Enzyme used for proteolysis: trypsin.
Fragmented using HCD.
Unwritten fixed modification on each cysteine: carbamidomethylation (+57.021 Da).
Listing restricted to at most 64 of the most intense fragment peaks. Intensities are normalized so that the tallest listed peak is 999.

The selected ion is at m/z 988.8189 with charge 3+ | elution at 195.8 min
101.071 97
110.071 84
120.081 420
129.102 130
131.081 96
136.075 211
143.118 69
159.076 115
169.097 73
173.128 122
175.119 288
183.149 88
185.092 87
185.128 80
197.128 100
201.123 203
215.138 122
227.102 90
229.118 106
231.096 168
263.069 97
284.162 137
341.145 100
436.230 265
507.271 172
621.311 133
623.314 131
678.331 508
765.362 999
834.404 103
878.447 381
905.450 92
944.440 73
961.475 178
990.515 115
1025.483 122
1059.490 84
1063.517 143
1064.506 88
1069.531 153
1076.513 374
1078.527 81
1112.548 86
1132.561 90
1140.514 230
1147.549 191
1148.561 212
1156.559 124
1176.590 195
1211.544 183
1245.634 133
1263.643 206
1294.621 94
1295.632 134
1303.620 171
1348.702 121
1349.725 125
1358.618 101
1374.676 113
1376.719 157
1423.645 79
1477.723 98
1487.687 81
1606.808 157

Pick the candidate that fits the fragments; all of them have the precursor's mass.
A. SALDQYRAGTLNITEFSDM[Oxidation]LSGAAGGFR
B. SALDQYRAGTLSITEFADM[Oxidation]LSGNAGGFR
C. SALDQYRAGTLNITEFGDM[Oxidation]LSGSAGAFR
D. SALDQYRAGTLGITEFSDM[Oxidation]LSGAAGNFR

(B)
Count the b and y ions that match: 8 for A, 19 for B, 6 for C and 7 for D.

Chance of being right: 99%
Peaks accounted for: imm Q = 101.071; imm F = 120.081; a2 = 131.081; imm Y = 136.075; b2 = 159.076; internal LS-28 = 173.128; y1 = 175.119; internal AL = 185.128; internal TL-18 = 197.128; internal LS = 201.123; internal TL = 215.138; internal LD = 229.118; internal TE = 231.096; internal DM[Oxidation] = 263.069; y4 = 436.230; y5 = 507.271; y6 = 621.311; b12-18^2 = 623.314; y7 = 678.331; y8 = 765.362; b7 = 834.404; y9 = 878.447; b8 = 905.450; b18-18^2 = 961.475; y10 = 1025.483; b10 = 1063.517; y11-64 = 1076.513; y11 = 1140.514; y12-64 = 1147.549; y12-64 M+1 = 1148.561; b11 = 1176.590; y12 = 1211.544; b12-18 = 1245.634; b12 = 1263.643; y13-64 = 1294.621; y13-64 M+1 = 1295.632; y13 = 1358.618; b13 = 1376.719; b15 = 1606.808